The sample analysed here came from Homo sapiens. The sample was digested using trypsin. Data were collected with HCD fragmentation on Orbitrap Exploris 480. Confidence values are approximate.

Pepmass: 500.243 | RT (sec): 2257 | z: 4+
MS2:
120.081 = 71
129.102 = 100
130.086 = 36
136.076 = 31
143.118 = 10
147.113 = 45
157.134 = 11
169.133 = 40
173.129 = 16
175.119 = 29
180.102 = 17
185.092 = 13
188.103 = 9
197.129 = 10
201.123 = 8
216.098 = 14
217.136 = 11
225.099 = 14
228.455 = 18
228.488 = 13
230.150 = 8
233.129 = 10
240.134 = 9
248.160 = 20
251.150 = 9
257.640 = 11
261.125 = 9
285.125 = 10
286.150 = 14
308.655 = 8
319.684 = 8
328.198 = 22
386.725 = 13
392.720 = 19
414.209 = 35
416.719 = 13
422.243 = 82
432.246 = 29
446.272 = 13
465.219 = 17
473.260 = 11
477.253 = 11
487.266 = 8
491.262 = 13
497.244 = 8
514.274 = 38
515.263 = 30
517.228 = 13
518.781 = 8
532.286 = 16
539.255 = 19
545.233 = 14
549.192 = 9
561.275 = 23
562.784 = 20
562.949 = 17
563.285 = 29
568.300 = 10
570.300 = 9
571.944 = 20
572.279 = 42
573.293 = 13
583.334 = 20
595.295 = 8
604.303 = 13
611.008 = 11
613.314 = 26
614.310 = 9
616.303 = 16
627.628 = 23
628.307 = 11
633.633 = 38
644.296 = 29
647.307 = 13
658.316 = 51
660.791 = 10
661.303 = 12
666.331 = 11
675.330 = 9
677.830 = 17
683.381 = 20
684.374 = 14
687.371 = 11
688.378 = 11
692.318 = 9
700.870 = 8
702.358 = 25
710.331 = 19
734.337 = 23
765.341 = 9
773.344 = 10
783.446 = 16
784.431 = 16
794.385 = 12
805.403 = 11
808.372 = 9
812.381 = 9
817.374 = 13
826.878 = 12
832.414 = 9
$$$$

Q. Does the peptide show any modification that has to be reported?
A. Nope.

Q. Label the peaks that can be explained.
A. 129.102 [y1-18]; 120.081 [F immonium]; 147.113 [y1]; 633.633 [y16^3+]; 130.086 [y1-17]; 136.076 [Y immonium]; 515.263 [b5]; 432.246 [y4]; 644.296 [b6]; 613.314 [y10^2+]; 248.160 [y2]; 562.784 [y9^2+]; 710.331 [b12^2+]; 677.830 [y11^2+]; 616.303 [a6]; 604.303 [y10-18^2+]; 805.403 [y7]; 773.344 [b7]; 497.244 [b5-18]; 230.150 [y2-18]; 595.295 [y15^3+]

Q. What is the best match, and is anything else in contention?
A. VDRGSEETYRPEFPSTK
Assignment confidence: almost certain, 99%